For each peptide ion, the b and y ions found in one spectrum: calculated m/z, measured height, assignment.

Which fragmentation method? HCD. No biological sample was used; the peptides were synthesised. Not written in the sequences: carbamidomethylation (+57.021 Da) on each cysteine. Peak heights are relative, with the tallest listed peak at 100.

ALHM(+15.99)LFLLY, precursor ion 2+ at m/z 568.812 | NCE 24
BEGIN PEAKS
182.081(60) y1
185.128(1) b2
295.165(37) y2
322.187(1) b3
365.191(4) b6++
408.249(6) y3
421.733(28) b7++
469.223(1) b4
478.275(33) b8++
555.318(1) y4
582.307(5) b5
668.402(1) y5
729.375(21) b6
842.459(100) b7
952.496(1) y7
955.543(62) b8
END PEAKS

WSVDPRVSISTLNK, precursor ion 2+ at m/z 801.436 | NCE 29
BEGIN PEAKS
147.113(20) y1
261.156(29) y2
274.119(16) b2
374.240(4) y3
488.214(19) b4
557.833(100) y10++
675.404(4) y6
1040.552(5) b9
1114.658(38) y10
1228.632(4) b11
1341.716(7) b12
1455.759(5) b13
END PEAKS

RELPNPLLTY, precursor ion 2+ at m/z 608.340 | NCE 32
BEGIN PEAKS
182.081(17) y1
283.129(30) y2
286.151(1) b2
305.669(9) b5++
354.195(20) b6++
396.213(2) y3
399.235(5) b3
410.737(6) b7++
467.279(1) b8++
496.288(1) b4
517.803(4) b9++
606.350(2) y5
610.331(100) b5
707.383(2) b6
820.468(40) b7
933.552(37) b8
1034.599(3) b9
END PEAKS

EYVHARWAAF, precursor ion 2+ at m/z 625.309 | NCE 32
BEGIN PEAKS
166.086(31) y1
237.123(13) y2
293.113(43) b2
308.160(2) y3
361.193(6) y6++
378.693(5) b6++
392.182(2) b3
429.722(78) y7++
471.733(9) b7++
479.256(19) y8++
494.240(1) y4
507.251(23) b8++
529.241(7) b4
542.770(18) b9++
560.788(6) y9++
600.278(4) b5
650.341(24) y5
721.378(91) y6
756.379(9) b6
858.437(100) y7
942.458(3) b7
957.505(34) y8
1013.495(8) b8
1084.532(7) b9
1120.569(2) y9
END PEAKS

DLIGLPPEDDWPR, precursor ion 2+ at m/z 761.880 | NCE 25
BEGIN PEAKS
175.119(1) y1
229.118(11) b2
272.172(2) y2
342.202(7) b3
399.224(52) b4
457.704(1) y7++
458.251(3) y3
506.230(56) y8++
512.308(26) b5
562.772(2) y9++
573.278(1) y4
591.283(1) y10++
609.361(1) b6
647.825(4) y11++
688.305(1) y5
704.367(1) y12++
817.348(1) y6
914.400(5) y7
1011.453(100) y8
1124.537(2) y9
1181.559(11) y10
1251.589(1) b11
1294.643(1) y11
END PEAKS

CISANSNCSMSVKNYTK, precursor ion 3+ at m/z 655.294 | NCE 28
BEGIN PEAKS
147.113(5) y1
248.160(4) y2
274.122(20) b2
361.154(6) b3
411.224(3) y3
420.235(1) y7++
525.267(6) y4
529.271(1) y9++
609.286(3) y10++
653.362(6) y5
666.308(5) y11++
709.824(10) y12++
752.430(3) y6
766.845(19) y13++
802.364(15) y14++
839.462(8) y7
845.880(100) y15++
902.422(4) y16++
970.503(4) y8
1057.535(6) y9
1217.565(3) y10
1331.608(2) y11
END PEAKS

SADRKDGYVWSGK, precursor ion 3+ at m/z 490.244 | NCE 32
BEGIN PEAKS
147.113(30) y1
159.076(32) b2
204.134(45) y2
239.126(2) y4++
274.103(4) b3
279.653(2) b5++
288.661(7) y5++
291.166(73) y3
337.167(29) b6++
365.678(7) b7++
370.192(1) y6++
430.204(7) b4
447.209(18) b8++
456.217(1) y8++
477.246(100) y4
496.743(15) b9++
520.264(1) y9++
558.299(14) b5
576.314(50) y5
589.783(7) b10++
598.315(14) y10++
633.299(7) b11++
655.828(50) y11++
661.810(8) b12++
673.326(12) b6
691.347(26) y12++
730.348(8) b7
739.377(6) y6
796.399(13) y7
893.411(16) b8
911.426(4) y8
992.480(11) b9
1039.521(1) y9
1178.559(1) b10
END PEAKS

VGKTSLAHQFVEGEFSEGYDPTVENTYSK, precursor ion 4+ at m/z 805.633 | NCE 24
BEGIN PEAKS
147.113(3) y1
199.108(4) y3++
234.145(7) y2
285.192(2) b3
397.208(6) y3
495.256(2) b14+++
498.256(4) y4
519.759(100) y9++
535.293(2) b10++
544.279(3) b15+++
573.290(5) b16+++
577.272(18) y10++
584.827(7) b11++
612.299(9) y5
635.311(12) b18+++
649.349(12) b12++
657.393(2) b7
658.804(3) y11++
677.859(5) b13++
687.315(4) y12++
728.008(4) b20+++
741.341(27) y6
742.381(46) b14++
794.041(3) b22+++
815.915(37) b15++
840.410(16) y7
859.431(30) b16++
922.510(3) b9
923.952(22) b17++
941.457(12) y8
952.463(53) b18++
1033.995(14) b19++
1038.510(72) y9
1091.508(38) b20++
1153.537(23) y10
1168.647(5) b11
1316.600(4) y11
1373.622(6) y12
END PEAKS

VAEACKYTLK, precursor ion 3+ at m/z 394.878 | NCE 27
BEGIN PEAKS
147.113(21) y1
171.113(12) b2
260.197(7) y2
300.155(1) b3
361.245(6) y3
371.193(1) b4
406.720(10) y6++
442.239(33) y7++
506.760(26) y8++
524.308(10) y4
542.279(100) y9++
652.403(9) y5
812.433(13) y6
883.471(24) y7
1012.513(1) y8
END PEAKS

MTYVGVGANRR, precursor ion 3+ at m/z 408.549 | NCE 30
BEGIN PEAKS
175.119(10) y1
233.095(9) b2
258.654(1) y4++
287.164(3) y5++
331.220(1) y2
336.699(3) y6++
365.209(35) y7++
396.159(1) b3
414.744(49) y8++
445.263(1) y3
496.275(100) y9++
546.799(89) y10++
573.322(10) y5
672.390(4) y6
729.411(9) y7
828.480(3) y8
END PEAKS

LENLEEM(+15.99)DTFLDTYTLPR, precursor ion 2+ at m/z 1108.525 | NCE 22
BEGIN PEAKS
175.119(2) y1
243.134(4) b2
272.172(100) y2
357.177(21) b3
385.256(25) y3
470.261(13) b4
486.303(25) y4
599.304(16) b5
649.367(18) y5
728.346(13) b6
750.414(24) y6
809.377(1) y13++
865.441(41) y7
875.382(8) b7
930.440(6) y15++
978.525(30) y8
987.462(23) y16++
990.408(11) b8
1091.456(15) b9
1125.594(25) y9
1226.642(15) y10
1238.525(11) b10
1341.668(22) y11
1351.609(14) b11
1466.635(10) b12
1488.704(22) y12
1567.683(6) b13
1617.746(29) y13
1730.747(4) b14
1746.789(20) y14
1831.794(5) b15
1859.873(4) y15
1944.878(15) b16
END PEAKS

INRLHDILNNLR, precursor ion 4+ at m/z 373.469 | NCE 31
BEGIN PEAKS
175.119(25) y1
201.627(1) y3++
228.134(3) b2
249.163(3) b4++
250.473(2) b6+++
288.203(13) y2
317.693(9) b5++
375.206(100) b6++
384.235(4) b3
402.246(10) y3
429.246(1) y7++
431.748(21) b7++
488.290(4) b8++
497.319(4) b4
516.289(4) y4
545.312(2) b9++
632.368(1) y10++
634.378(5) b5
749.405(22) b6
862.489(3) b7
975.573(1) b8
END PEAKS

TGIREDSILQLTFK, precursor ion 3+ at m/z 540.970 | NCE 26
BEGIN PEAKS
147.113(6) y1
159.076(4) b2
294.181(12) y2
318.689(5) y5++
336.669(4) b6++
375.231(26) y6++
380.185(9) b7++
395.229(17) y3
431.773(1) y7++
436.727(7) b8++
475.289(1) y8++
493.269(5) b9++
508.313(38) y4
557.299(5) b10++
557.304(5) b5
613.841(2) b11++
636.372(68) y5
664.364(1) b12++
672.331(9) b6
675.375(5) y11++
731.917(15) y12++
749.456(100) y6
759.363(77) b7
862.540(6) y7
872.447(89) b8
949.572(1) y8
985.531(12) b9
1113.590(1) b10
END PEAKS

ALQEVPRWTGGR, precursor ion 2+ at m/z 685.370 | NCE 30
BEGIN PEAKS
175.119(33) y1
185.128(19) b2
289.162(5) y3
313.187(32) b3
390.210(5) y4
415.225(23) y7++
442.230(53) b4
464.759(100) y8++
529.281(6) y9++
541.293(18) b9++
541.298(18) b5
576.289(24) y5
593.310(25) y10++
794.452(5) b7
829.443(23) y7
928.511(15) y8
1195.622(17) b11
END PEAKS